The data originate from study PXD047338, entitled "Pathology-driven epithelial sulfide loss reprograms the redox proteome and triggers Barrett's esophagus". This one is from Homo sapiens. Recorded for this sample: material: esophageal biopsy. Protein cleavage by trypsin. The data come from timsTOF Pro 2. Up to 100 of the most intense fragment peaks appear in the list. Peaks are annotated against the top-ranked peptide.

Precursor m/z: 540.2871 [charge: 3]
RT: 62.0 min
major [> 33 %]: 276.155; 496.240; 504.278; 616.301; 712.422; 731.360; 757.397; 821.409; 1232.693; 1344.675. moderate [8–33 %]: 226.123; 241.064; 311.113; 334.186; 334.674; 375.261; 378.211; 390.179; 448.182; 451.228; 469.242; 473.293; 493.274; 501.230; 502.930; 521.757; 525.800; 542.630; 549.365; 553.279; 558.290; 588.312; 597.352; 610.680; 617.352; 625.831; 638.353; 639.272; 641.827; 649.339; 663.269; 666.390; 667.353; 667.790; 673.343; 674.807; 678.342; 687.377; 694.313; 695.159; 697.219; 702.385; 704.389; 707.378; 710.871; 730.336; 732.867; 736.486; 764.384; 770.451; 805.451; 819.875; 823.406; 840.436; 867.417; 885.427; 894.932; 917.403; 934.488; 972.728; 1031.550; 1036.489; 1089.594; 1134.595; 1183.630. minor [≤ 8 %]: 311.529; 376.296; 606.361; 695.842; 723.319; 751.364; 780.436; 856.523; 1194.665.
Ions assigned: 276.155 = y2+ +EK | 617.352 = y5+ +LEV | 764.384 = y6+ +M[Oxidation] | 821.409 = y7+ +G | 934.488 = y8+ +I | 1031.550 = y9+ +P | 588.312 = b5+ | 558.290 = b10++ | 667.353 = b6-H2O+ | 334.186 = b6-H2O++ | 334.674 = b6-NH3++ | 780.436 = b7-H2O+
Best match: FKPNTPIGM[Oxidation]LEVEK
Match confidence: high, 99%
Modified residues: oxidation on M9 | Molecular formula: C73H119N17O22S | Theoretical neutral mass: 1617.8436 Da | Share of listed intensity explained: 17% | Cleavages seen: 7 of 13 | Protein: Cordon-bleu protein-like 1 (COBLL1, Q53SF7) | Organism: Homo sapiens | Order not shown by the fragments: F1-T5, E11-V12, E13-K14